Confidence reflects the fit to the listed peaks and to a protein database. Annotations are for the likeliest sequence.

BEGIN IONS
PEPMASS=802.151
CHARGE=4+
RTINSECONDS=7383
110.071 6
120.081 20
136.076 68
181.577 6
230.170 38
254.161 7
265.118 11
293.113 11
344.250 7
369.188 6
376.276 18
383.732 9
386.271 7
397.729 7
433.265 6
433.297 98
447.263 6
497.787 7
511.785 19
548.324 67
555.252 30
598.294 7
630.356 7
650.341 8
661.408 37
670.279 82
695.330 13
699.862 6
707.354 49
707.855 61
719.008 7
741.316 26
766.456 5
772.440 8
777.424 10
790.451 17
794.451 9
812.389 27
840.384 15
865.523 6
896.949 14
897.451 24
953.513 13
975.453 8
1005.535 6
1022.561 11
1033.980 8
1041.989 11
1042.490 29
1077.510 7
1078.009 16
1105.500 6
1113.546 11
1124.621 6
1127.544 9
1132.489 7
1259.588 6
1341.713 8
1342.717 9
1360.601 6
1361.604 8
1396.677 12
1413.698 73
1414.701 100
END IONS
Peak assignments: 120.081: F immonium | 136.076: Y immonium | 230.170: cleaved tag | 254.161: internal PR | 265.118: internal YE-CO | 293.113: internal YE | 369.188: internal DPR | 376.276: y1 | 386.271: b1 | 397.729: b5++ | 433.297: y2 | 447.263: b6++ | 511.785: b7++ | 548.324: y3 | 555.252: internal PRDAD | 630.356: b4-NH3 | 661.408: y4 | 670.279: internal PRDADD | 707.354: b10++ | 707.855: b10++ iso1 | 766.456: a5 | 772.440: y5-H2O | 777.424: b5-NH3 | 790.451: y5 | 794.451: b5 | 896.949: y14++ | 897.451: y14++ iso1 | 953.513: y6 | 1005.535: b7-NH3 | 1022.561: b7 | 1041.989: b16++ | 1077.510: b17++ | 1078.009: b17++ iso1 | 1396.677: b10-NH3 | 1413.698: b10 | 1414.701: b10 iso1
Assignment: (+229.16)-RGFGFVEFEDPRDADDAVYELDGK(+229.16) - 0.99
Elemental formula: C138[13C]8H215N33[15N]2O46; Calculated monoisotopic mass: 3204.5770 Da; Source protein: Serine/arginine-rich splicing factor 5 (Srsf5, O35326); Neutral mass: 3204.575 Da; Order not shown by the fragments: G2-F5, F8-D10, P11-D16

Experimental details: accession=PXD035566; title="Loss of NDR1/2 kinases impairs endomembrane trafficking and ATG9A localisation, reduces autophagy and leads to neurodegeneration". The sample derives from Mus musculus. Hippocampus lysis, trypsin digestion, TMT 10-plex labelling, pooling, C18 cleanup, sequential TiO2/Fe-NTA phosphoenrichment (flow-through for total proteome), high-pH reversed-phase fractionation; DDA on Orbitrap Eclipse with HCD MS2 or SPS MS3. The sample: strain: C57BL/6J background; material: hippocampus; time: postnatal day 20; extract: total proteome (phospho-enrichment flow-through), high-pH reversed-phase fraction; tmt mix: 5 control and 5 Ndr1/2 double knockout hippocampi; fraction: high-pH fraction 4. The protease used was trypsin. The peptide ions were fragmented by HCD; the mass spectrometer was Orbitrap Eclipse.